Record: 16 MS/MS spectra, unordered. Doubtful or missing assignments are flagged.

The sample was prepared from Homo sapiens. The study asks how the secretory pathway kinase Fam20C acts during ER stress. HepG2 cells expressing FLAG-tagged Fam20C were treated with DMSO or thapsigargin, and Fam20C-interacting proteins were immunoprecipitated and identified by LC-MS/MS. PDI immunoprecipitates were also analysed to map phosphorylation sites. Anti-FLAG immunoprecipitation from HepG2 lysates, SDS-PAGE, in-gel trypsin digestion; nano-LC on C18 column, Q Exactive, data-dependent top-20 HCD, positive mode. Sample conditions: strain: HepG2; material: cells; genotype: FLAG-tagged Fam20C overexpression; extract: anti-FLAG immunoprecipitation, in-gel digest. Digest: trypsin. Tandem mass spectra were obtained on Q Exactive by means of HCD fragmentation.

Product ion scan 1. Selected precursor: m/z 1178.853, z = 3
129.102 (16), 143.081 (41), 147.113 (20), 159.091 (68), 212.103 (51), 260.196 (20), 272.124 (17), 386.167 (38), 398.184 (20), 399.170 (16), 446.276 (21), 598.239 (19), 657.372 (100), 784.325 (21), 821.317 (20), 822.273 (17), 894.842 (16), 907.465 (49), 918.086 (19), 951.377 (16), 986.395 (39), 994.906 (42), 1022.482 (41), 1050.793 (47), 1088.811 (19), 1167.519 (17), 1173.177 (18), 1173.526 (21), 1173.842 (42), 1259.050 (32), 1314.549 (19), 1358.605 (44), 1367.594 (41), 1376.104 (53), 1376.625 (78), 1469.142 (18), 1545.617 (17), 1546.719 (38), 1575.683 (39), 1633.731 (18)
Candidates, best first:
1. AAENPDWPHAGAEGAEFLSPGEAAVDSYPNWLK + a calcium ion in place of two protons (+37.947 Da) (site open)	90%
From protein: Extracellular serine/threonine protein kinase FAM20C (FAM20C, Q8IXL6)
Assigned peaks:
ion	m/z
y5	657.372
immonium W	159.091
y26²⁺	1376.104
int. NP	212.103
y7	907.465
b19²⁺	994.906
b2	143.081
y8	1022.482
y26-NH3²⁺	1367.594
b19-NH3²⁺	986.395
b4	386.167
y24²⁺	1259.050
y3	446.276
b7	784.325
y1	147.113
b16²⁺	821.317
y2	260.196
int. PNW	398.184
b6	598.239
b26²⁺	1314.549
parent-NH3³⁺	1173.177
y27²⁺	1469.142
b3	272.124
b18²⁺	951.377
b17²⁺	894.842
y1-H2O	129.102

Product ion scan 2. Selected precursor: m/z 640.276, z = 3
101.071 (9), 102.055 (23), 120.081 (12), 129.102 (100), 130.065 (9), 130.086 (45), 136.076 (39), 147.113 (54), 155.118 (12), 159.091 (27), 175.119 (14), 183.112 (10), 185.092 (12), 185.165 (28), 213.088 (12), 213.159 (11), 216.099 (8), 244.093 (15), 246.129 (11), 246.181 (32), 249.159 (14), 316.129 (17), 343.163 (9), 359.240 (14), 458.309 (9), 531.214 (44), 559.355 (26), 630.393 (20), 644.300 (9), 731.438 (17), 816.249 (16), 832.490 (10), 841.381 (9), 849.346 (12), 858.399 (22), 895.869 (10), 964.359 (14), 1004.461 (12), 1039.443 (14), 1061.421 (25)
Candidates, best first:
1. KAEWEVDPDYC(cam)EEVK with a sodium ion in place of a proton (+21.982 Da) (unlocalised)	90%
From protein: Extracellular serine/threonine protein kinase FAM20C (FAM20C, Q8IXL6)
Assigned peaks:
ion	m/z
y1-H2O	129.102
y1	147.113
y1-NH3	130.086
y8²⁺	531.214
immonium Y	136.076
y2	246.181
immonium W	159.091
y8	1061.421
immonium E	102.055
b7	858.399
int. EW	316.129
int. PDYC(cam)E(na)E	816.249
y7	964.359
y6	849.346
int. DP	213.088
int. DP-CO	185.092
b2-NH3	183.112
y14²⁺	895.869
b5	644.300

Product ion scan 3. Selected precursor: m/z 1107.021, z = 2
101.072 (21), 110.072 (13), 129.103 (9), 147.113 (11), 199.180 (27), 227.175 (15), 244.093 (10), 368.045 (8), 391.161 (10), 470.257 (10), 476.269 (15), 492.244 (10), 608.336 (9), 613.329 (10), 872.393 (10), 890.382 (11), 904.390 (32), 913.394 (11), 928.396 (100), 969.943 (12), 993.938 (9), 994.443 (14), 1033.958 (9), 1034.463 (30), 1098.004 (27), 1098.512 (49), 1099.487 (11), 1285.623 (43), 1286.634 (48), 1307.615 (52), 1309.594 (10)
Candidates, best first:
1. ILQDFSSDPSSNLSSHSLEK with a sodium ion in place of a proton (+21.982 Da); the site is not settled	40%
2. other	60%
Assigned peaks:
ion	m/z
b8	928.396
parent-NH3²⁺	1098.512
y12 isotope	1286.634
y12	1285.623
b17-NH3²⁺	904.390
a2	199.180
parent-H2O²⁺	1098.004
immonium Q	101.072
b2	227.175
y4	476.269
y18²⁺ isotope	994.443
immonium H	110.072
y1	147.113
b4	492.244
y5	613.329
b19²⁺	1033.958
y18²⁺	993.938
y1-H2O	129.103

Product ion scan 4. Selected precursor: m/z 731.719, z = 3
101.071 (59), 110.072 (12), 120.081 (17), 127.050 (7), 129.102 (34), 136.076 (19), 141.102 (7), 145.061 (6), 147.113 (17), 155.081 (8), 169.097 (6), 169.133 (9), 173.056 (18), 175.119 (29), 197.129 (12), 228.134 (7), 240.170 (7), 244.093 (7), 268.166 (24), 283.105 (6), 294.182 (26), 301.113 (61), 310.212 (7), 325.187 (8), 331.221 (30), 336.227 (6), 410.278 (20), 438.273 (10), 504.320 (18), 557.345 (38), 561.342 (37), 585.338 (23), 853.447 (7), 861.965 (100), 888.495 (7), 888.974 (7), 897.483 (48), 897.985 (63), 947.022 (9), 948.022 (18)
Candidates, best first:
1. GDQVAP(ox)VLYQPHLEALDRR	15%
2. GDQVAPVLYQP(ox)HLEALDRR	15%
3. GDQVAPVLYQPH(ox)LEALDRR	5%
4. other	65%
The doubt is over which residue is modified.
Assigned peaks under the best match:
ion	m/z
y14²⁺	861.965
y15²⁺ isotope	897.985
b3	301.113
immonium Q	101.071
y15²⁺	897.483
y2	331.221
y1	175.119
immonium Y	136.076
b2	173.056
immonium H	110.072
y16²⁺	947.022
int. DQ	244.093
y15-NH3²⁺	888.974
y14-NH3²⁺	853.447
int. QV	228.134
b3-H2O	283.105
a2	145.061

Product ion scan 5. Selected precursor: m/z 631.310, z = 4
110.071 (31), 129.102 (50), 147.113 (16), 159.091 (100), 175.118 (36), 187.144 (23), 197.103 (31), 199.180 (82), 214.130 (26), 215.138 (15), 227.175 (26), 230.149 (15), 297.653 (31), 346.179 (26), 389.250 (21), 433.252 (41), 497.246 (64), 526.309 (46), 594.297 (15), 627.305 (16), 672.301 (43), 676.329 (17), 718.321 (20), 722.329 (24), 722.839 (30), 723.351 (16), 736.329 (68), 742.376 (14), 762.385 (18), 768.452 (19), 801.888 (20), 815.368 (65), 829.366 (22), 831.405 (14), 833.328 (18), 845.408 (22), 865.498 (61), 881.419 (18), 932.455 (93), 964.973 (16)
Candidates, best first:
1. GRPGEPPAASSAAGDAGWPNKHTLR plus a sodium ion in place of a proton (+21.982 Da), site not determined	90%
From protein: Extracellular serine/threonine protein kinase FAM20C (FAM20C, Q8IXL6)
Assigned peaks:
ion	m/z
immonium W	159.091
b17²⁺	736.329
b5	497.246
y7	865.498
y4	526.309
b15²⁺	672.301
y7²⁺	433.252
y1	175.118
immonium H	110.071
b6²⁺	297.653
b2-NH3	197.103
b2	214.130
b7²⁺	346.179
int. TL-CO	187.144
b18²⁺	829.366
y16²⁺	845.408
y3	389.250
y15²⁺	801.888
y6	768.452
b8	762.385
y19²⁺	964.973
int. TL	215.138
b6	594.297

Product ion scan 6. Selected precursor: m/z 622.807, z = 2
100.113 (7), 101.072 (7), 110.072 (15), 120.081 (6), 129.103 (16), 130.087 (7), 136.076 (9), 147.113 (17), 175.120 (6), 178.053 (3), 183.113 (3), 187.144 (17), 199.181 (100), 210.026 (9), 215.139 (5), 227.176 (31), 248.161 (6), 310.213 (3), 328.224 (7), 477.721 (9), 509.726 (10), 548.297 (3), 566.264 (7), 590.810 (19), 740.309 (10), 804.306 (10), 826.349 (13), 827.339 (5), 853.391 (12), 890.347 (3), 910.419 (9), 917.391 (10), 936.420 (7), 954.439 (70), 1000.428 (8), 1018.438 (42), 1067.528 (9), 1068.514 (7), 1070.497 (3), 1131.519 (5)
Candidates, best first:
1. LITLEEEM(ox)TK, carrying a sodium ion in place of a proton (+21.982 Da) at an undetermined site	90%
From protein: Protein disulfide-isomerase (P4HB, P07237)
Assigned peaks:
ion	m/z
a2	199.181
y8-CH4SO	954.439
y8	1018.438
b2	227.176
parent-CH4SO²⁺	590.810
int. IT-CO	187.144
y1	147.113
y1-H2O	129.103
y7-CH4SO	853.391
y6-CH4SO	740.309
y8²⁺	509.726
y7	917.391
y6	804.306
y9-CH4SO	1067.528
y8-CH4SO²⁺	477.721
y8-H2O	1000.428
y1-NH3	130.087
b3	328.224
y9²⁺	566.264
y2	248.161
int. IT	215.139
y9	1131.519
b3-H2O	310.213

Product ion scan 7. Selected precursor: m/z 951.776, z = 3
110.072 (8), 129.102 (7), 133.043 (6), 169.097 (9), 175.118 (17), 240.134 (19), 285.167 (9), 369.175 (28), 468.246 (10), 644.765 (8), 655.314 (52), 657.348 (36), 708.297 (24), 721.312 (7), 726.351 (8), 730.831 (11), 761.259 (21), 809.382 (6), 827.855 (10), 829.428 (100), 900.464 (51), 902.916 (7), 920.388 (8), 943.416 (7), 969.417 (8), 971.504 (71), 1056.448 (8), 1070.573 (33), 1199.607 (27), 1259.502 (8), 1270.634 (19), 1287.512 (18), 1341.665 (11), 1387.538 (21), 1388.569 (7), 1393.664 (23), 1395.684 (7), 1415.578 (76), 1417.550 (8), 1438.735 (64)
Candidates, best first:
1. GARPSGEPGC(cam)SC(cam)AQPAAEVAAP(ox)GWAQVR	50%
2. GARPSGEPGC(cam)SC(cam)AQPAAEVAAPGW(ox)AQVR	20%
3. other	30%
The doubt is over which residue is modified.
Assigned peaks under the best match:
ion	m/z
y7	829.428
b14	1415.578
y9	971.504
y14	1438.735
b7	655.314
y8	900.464
y10	1070.573
int. PAAE	369.175
y11	1199.607
b14²⁺	708.297
y12	1270.634
int. PAA	240.134
b13	1287.512
y1	175.118
b17²⁺	827.855
int. PAAEV	468.246
int. PA	169.097
b3	285.167
b11	1056.448
b10	969.417
b9	809.382
immonium C(cam)	133.043

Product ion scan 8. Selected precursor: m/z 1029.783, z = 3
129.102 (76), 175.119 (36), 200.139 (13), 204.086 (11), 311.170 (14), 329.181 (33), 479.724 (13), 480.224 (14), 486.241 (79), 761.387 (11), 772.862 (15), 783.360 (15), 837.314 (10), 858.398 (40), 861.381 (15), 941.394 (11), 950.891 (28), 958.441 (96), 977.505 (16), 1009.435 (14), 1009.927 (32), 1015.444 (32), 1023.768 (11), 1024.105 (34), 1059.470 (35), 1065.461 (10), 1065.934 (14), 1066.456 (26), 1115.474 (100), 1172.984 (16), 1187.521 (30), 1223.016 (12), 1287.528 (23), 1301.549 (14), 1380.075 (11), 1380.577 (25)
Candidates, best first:
1. KAEWEVDPDYC(cam)EEVKQTPPYDSSHR plus a sodium ion in place of a proton (+21.982 Da), site not determined	90%
From protein: Extracellular serine/threonine protein kinase FAM20C (FAM20C, Q8IXL6)
Assigned peaks:
ion	m/z
y18²⁺	1115.474
y8	958.441
y4	486.241
b7	858.398
y1	175.119
y9	1059.470
parent-NH3³⁺	1024.105
b3	329.181
y16²⁺ isotope	1009.927
y10	1187.521
b15²⁺	950.891
y22²⁺ isotope	1380.577
y19²⁺	1172.984
y13²⁺	783.360
y7	861.381
b21²⁺	1301.549
y8²⁺ isotope	480.224
y16²⁺	1009.435
b3-H2O	311.170
b2	200.139
y8²⁺	479.724
parent-H2O³⁺	1023.768
y8-NH3	941.394
y22²⁺	1380.075
b17²⁺	1065.461
b13²⁺	837.314

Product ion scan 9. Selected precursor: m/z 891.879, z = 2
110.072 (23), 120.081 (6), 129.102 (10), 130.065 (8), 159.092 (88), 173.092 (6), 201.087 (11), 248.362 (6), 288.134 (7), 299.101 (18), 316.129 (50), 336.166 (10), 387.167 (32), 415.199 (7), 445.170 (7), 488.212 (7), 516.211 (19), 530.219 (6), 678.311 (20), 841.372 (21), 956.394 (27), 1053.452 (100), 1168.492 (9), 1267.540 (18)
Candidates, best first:
1. AEWEVDPDYC(cam)E(me)EVK	45%
2. AEWEVDPDYC(cam)EE(me)VK	45%
The doubt is over which residue is modified.
From protein: Extracellular serine/threonine protein kinase FAM20C (FAM20C, Q8IXL6)
Assigned peaks under the best match:
ion	m/z
y8	1053.452
immonium W	159.092
int. EW	316.129
b3	387.167
y7	956.394
y6	841.372
y5	678.311
b4	516.211
y10	1267.540
b2	201.087
y1-H2O	129.102
y9	1168.492
a4	488.212
int. WEV	415.199
int. EW-CO	288.134
int. EWE	445.170
int. WEVD	530.219
a2	173.092

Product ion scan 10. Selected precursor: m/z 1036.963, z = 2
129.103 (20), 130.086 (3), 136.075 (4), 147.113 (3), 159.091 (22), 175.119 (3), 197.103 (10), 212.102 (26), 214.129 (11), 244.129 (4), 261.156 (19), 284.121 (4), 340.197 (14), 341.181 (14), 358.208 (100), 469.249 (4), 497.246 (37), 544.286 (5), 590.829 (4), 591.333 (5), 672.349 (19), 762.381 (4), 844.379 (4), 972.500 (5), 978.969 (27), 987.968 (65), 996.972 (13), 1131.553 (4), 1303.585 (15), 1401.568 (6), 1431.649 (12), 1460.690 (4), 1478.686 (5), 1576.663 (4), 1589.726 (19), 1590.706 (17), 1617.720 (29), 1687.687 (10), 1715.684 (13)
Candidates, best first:
1. GRPGEPPAAS(ph)SAAGDAGWPNK	50%
2. GRPGEPPAASS(ph)AAGDAGWPNK	40%
3. other	10%
The doubt is over which residue is modified.
From protein: Extracellular serine/threonine protein kinase FAM20C (FAM20C, Q8IXL6)
Assigned peaks under the best match:
ion	m/z
y3	358.208
parent-H3PO4²⁺	987.968
b5	497.246
b18-H3PO4	1617.720
int. PN	212.102
immonium W	159.091
y1-H2O	129.103
y6	672.349
y2	261.156
b15-H3PO4	1303.585
y3-H2O	340.197
y3-NH3	341.181
b18	1715.684
b17-H3PO4	1431.649
b2	214.129
y17-H2O	1687.687
b2-NH3	197.103
b15	1401.568
y16-H3PO4	1478.686
y4	544.286
b13-H3PO4	1131.553
y2-NH3	244.129
y16	1576.663
a5	469.249
y8	844.379
b8	762.381
int. PGE	284.121
y1	147.113
y1-NH3	130.086

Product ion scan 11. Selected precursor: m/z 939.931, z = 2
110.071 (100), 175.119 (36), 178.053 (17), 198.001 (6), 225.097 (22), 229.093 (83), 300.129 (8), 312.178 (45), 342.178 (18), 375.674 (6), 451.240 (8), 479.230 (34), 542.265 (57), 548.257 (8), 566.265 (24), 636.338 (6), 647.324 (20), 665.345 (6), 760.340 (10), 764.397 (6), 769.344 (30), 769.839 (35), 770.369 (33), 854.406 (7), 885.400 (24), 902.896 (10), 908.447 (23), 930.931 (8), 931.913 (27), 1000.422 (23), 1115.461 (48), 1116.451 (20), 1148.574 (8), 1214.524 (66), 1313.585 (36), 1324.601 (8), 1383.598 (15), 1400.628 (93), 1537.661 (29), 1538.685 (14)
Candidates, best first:
1. (cam)-NGLHSVVDDDLDTEHR	90%
Bonds covered: 13 of 15
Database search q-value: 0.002
From protein: Extracellular serine/threonine protein kinase FAM20C (FAM20C, Q8IXL6)
Assigned peaks:
ion	m/z
immonium H	110.071
y12	1400.628
b2	229.093
y10	1214.524
y4	542.265
y9	1115.461
y2	312.178
y1	175.119
y11	1313.585
y13²⁺ isotope	769.839
b4	479.230
y6	770.369
y13²⁺	769.344
y13	1537.661
y7	885.400
b5	566.265
y8	1000.422
int. HS	225.097
b6-H2O	647.324
b3	342.178
y12-NH3	1383.598
y13-H2O²⁺	760.340
b5-H2O	548.257
parent-H2O²⁺	930.931
a4	451.240
y15²⁺	854.406
b6	665.345
b7	764.397

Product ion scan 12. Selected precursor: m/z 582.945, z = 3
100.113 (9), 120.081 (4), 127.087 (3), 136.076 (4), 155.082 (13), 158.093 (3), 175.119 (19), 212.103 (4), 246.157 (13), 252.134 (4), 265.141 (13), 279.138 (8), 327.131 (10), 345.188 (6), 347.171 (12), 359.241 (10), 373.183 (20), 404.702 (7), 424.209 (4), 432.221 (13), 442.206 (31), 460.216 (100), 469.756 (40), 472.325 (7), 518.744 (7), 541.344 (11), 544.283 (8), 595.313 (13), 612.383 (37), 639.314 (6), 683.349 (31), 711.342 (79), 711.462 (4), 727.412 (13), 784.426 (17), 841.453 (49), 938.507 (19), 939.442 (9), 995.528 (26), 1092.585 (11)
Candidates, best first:
1. RSESPPGPGGDAS(ph)LLAR	99%
Bonds covered: 9 of 16
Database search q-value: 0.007
From protein: Extracellular serine/threonine protein kinase FAM20C (FAM20C, Q8IXL6)
Assigned peaks:
ion	m/z
b4	460.216
b7	711.342
y9-H3PO4	841.453
y10-H3PO4²⁺	469.756
y6-H3PO4	612.383
b4-H2O	442.206
a7	683.349
y11-H3PO4	995.528
b3	373.183
y1	175.119
y10-H3PO4	938.507
y8-H3PO4	784.426
y7-H3PO4	727.412
y2	246.157
a4	432.221
int. PG	155.082
b7-H2O²⁺	347.171
y12-H3PO4	1092.585
y5-H3PO4	541.344
int. PGGD	327.131
y3	359.241
b5²⁺	279.138
y4	472.325
y10²⁺	518.744
b8²⁺	404.702
a3	345.188
int. GPG	212.103
int. PPG	252.134
b9-H2O²⁺	424.209
y1-NH3	158.093
int. PG-CO	127.087

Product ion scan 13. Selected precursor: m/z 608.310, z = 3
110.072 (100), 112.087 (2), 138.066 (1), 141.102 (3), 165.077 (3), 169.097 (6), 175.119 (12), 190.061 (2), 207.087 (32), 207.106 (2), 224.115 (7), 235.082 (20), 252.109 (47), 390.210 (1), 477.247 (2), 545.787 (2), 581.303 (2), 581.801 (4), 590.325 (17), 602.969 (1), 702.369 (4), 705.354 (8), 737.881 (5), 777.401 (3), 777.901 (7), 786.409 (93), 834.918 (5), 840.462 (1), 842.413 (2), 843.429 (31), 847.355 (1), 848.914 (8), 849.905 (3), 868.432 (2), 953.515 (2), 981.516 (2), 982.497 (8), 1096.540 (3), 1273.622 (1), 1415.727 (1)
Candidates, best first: no reliable match

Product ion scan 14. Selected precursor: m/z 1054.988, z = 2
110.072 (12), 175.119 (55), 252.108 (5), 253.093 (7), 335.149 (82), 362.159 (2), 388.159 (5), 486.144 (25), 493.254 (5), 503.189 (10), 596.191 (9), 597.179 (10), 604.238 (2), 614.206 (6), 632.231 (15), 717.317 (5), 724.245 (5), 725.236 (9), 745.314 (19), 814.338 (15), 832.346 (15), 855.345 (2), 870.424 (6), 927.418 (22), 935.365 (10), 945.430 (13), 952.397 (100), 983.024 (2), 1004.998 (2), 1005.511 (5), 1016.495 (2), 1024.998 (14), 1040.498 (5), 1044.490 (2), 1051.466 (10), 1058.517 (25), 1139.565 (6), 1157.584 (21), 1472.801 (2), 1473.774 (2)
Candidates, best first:
1. YSHDELSILVPLQQC(triox)C(cam)R	90%
Bonds covered: 13 of 16
From protein: Extracellular serine/threonine protein kinase FAM20C (FAM20C, Q8IXL6)
Assigned peaks:
ion	m/z
y7	952.397
y2	335.149
y1	175.119
y3	486.144
b9	1058.517
b8-H2O	927.418
b10	1157.584
b6	745.314
b7-H2O	814.338
b5	632.231
b7	832.346
b8	945.430
immonium H	110.072
y4-NH3	597.179
y7-NH3	935.365
b4	503.189
y8	1051.466
y5-NH3	725.236
y4-H2O	596.191
int. HD	253.093
y4	614.206
b10-H2O	1139.565
a6	717.317
b3	388.159
b9-H2O	1040.498
a5	604.238
y6	855.345

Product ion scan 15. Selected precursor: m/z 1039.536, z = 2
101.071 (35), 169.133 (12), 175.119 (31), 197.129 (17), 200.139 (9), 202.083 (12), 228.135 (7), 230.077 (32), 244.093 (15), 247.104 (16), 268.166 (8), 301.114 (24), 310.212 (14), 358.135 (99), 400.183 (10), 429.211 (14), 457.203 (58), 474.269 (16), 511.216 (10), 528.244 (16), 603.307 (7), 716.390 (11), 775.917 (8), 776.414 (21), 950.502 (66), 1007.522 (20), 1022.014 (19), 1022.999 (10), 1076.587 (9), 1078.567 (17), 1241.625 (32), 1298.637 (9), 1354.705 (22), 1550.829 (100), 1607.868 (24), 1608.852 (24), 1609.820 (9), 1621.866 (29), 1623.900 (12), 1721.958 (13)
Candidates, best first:
1. (cam)-GDQVAPVLYQPHLEALDR	60%
2. GD(cam)QVAPVLYQPHLEALDR	15%
3. other	25%
The doubt is over which residue is modified.
Assigned peaks under the best match:
ion	m/z
y13	1550.829
b3	358.135
y8	950.502
b4	457.203
immonium Q	101.071
y10	1241.625
b2	230.077
y1	175.119
y14	1621.866
y11	1354.705
y9	1078.567
int. PV	197.129
y4	474.269
b5	528.244
int. DQ	244.093
int. PVL	310.212
a4	429.211
int. PV-CO	169.133
a2	202.083
y6	716.390
b5-NH3	511.216
int. QV-CO	200.139
int. VAP	268.166
y13²⁺	775.917
y5	603.307
int. QV	228.135

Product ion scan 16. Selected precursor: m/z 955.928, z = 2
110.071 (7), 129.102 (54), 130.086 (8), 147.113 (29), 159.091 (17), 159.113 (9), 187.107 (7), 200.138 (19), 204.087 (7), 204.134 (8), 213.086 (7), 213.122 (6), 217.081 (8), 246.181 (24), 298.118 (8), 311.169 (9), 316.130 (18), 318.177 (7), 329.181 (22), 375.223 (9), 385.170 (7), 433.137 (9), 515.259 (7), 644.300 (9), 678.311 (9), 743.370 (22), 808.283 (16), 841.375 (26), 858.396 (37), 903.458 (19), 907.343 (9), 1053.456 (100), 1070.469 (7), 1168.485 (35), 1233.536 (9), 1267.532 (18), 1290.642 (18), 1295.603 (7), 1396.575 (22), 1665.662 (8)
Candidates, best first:
1. KAEWEVDPDYC(cam)E(me)EVK	85%
2. other	15%
Bonds covered: 11 of 14
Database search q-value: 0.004
From protein: Extracellular serine/threonine protein kinase FAM20C (FAM20C, Q8IXL6)
Assigned peaks:
ion	m/z
y8	1053.456
y1-H2O	129.102
b7	858.396
y9	1168.485
y1	147.113
y6	841.375
y2	246.181
b3	329.181
b6	743.370
y11	1396.575
b2	200.138
y10	1267.532
int. EW	316.130
immonium W	159.091
int. PDYC(cam)E(me)E	808.283
b3-H2O	311.169
y5	678.311
b5	644.300
y3	375.223
b10	1233.536
int. C(cam)E(me)E	433.137
int. EW-H2O	298.118
b13	1665.662
y1-NH3	130.086
b4	515.259
int. DP	213.086
b9	1070.469